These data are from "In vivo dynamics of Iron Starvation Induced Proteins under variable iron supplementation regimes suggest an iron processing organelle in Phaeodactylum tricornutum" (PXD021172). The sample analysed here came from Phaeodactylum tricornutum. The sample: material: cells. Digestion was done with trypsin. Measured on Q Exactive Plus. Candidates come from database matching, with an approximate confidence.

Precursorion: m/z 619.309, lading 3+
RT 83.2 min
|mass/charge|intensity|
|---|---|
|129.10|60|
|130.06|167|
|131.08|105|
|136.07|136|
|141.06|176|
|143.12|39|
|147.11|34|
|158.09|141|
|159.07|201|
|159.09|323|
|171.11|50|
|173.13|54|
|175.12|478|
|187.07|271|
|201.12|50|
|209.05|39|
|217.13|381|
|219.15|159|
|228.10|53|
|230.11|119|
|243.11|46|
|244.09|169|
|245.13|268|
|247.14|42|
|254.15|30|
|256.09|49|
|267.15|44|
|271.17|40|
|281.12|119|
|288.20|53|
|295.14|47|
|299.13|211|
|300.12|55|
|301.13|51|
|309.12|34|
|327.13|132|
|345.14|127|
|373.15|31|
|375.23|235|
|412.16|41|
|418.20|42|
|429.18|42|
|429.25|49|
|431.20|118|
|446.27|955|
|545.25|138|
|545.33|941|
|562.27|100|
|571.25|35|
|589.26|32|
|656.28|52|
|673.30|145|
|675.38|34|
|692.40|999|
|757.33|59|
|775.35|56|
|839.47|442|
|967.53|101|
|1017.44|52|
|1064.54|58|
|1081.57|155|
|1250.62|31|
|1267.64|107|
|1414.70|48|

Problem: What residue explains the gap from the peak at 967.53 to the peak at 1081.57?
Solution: Subtraction gives 114.04, which matches the residue mass of asparagine (N) (114.04).

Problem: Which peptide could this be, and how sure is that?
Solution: ADGTPFWNQFFVASLR (99%)

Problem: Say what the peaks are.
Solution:
143.12: int. VA-CO
158.09: y1-NH3
159.07: a2
159.09: imm(W)
171.11: int. VA
173.13: int. SL-CO
175.12: y1
187.07: b2
201.12: int. SL
217.13: int. PF-CO
219.15: int. FV-CO
243.11: int. NQ
244.09: b3
245.13: int. PF
247.14: int. FV
267.15: int. FF-CO
271.17: y2-NH3
288.20: y2
295.14: int. FF
301.13: int. WN
327.13: b4-H2O
345.14: b4
375.23: y3
429.18: int. WNQ
429.25: y4-NH3
431.20: int. PFW
446.27: y4
545.25: int. PFWN
545.33: y5
571.25: b6-H2O
589.26: b6
673.30: int. PFWNQ
675.38: y6-NH3
692.40: y6
757.33: b7-H2O
839.47: y7
967.53: y8
1017.44: b9
1064.54: y9-NH3
1081.57: y9
1250.62: y10-NH3
1267.64: y10

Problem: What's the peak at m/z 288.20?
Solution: The signal at m/z 288.20 corresponds to y2, namely the last 2 residues (LR), charge 1+.

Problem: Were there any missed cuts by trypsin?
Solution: Count: 0.

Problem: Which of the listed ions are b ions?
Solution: b2, b3, b4, b6 and b9.

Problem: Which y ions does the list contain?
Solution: y1, y2, y3, y4, y5, y6, y7, y8, y9 and y10.